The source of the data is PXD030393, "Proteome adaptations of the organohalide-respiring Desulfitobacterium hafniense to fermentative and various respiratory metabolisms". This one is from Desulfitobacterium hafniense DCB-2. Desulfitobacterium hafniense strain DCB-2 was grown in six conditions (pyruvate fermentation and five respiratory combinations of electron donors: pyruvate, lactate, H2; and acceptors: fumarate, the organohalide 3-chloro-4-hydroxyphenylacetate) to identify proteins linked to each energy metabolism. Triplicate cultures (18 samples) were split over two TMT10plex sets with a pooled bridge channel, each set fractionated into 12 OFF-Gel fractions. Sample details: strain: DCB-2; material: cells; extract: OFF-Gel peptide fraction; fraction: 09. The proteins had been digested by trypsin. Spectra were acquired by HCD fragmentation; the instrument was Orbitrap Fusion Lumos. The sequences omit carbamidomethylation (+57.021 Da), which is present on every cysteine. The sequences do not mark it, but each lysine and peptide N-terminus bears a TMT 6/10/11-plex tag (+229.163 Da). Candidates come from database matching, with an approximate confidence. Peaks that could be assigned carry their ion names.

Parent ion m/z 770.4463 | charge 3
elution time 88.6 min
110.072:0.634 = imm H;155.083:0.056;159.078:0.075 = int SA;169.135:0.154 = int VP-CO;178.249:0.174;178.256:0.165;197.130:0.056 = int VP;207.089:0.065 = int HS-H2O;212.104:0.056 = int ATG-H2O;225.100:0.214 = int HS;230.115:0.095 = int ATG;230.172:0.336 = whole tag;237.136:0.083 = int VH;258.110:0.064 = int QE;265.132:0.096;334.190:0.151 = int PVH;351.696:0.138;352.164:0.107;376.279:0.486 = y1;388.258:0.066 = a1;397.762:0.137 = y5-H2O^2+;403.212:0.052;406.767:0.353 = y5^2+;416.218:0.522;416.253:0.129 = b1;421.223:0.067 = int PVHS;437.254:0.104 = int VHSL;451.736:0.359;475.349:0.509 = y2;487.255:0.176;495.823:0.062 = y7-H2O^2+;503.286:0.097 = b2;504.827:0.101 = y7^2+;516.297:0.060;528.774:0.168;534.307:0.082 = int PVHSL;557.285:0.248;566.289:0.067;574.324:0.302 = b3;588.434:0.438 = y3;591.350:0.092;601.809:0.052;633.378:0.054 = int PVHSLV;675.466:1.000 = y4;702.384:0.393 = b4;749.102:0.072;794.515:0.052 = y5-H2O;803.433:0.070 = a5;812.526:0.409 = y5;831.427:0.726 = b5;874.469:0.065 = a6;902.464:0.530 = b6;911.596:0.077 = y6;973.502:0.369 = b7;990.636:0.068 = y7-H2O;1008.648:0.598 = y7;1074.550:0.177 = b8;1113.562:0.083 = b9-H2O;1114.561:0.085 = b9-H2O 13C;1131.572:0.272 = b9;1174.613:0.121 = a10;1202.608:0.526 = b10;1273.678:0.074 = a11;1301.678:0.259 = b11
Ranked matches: {"WSAQEAATGAVPVHSLVK": "99%"}
Formula: C99[13C]8H171N25[15N]2O29
Mass error: +9.8 ppm
Share of listed intensity explained: 81%
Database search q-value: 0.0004
Source protein: Rhodanese domain protein (Dhaf_1508, B8FP35)
Position in protein: 314-331
Taxon: Desulfitobacterium hafniense
Precursor neutral mass: 2308.317 Da
Residues the ladder does not order: none